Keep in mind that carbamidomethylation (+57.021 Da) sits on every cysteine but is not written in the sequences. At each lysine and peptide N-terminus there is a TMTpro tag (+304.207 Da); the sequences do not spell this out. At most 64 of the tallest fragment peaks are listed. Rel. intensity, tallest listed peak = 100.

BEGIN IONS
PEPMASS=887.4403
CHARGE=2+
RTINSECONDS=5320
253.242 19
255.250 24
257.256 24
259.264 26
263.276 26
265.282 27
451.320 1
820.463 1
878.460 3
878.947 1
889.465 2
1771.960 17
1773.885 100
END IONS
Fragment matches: 451.320 y1, 878.947 precursor-NH3^2, 1773.885 precursor
Proposed peptide: SFCQSYDMK - 60%
Measured neutral mass: 1772.866 Da

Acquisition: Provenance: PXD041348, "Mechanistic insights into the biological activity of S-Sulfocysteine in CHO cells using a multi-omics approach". The sample was prepared from Cricetulus griseus. Experimental condition: run type: fraction series; strain: CHO-K1 GS; material: cells; extract: tryptic peptides, high pH reversed-phase fraction; fraction: fraction 3. enzyme=trypsin. The instrument used was timsTOF Pro.